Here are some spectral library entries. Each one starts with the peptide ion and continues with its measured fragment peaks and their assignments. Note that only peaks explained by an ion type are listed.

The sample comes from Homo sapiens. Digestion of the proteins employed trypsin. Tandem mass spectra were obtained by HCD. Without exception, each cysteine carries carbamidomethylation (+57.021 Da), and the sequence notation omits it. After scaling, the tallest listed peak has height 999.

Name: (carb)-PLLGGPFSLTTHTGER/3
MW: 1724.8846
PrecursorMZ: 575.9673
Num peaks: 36
120.080 435 Imm-F
127.086 61 internal GP-CO
141.065 999 b1
155.081 81 internal GP
171.112 56 internal LG
173.128 143 internal SL-CO
175.118 222 y1
199.179 130 internal LL-CO
201.123 162 internal SL
212.102 171 internal GGP
217.133 201 internal PF-CO
226.154 389 a2
227.175 60 internal LL
228.133 58 internal LGG
245.128 94 internal PF
254.149 937 b2
314.148 57 internal PFS-H2O
332.161 63 internal PFS
361.182 79 y3
367.233 96 b3
462.228 162 y4
501.252 71 y9^2
599.286 208 y5
623.310 171 y11^2
651.819 106 y12^2
671.329 77 y13-H2O^2
680.332 252 y13^2
700.328 287 y6
736.874 79 y14^2
737.372 96 y14^2+i
783.375 114 y7-H2O
801.379 620 y7
914.464 308 y8
983.481 71 y9-H2O
1001.496 485 y9
1148.558 171 y10
Match confidence: 99%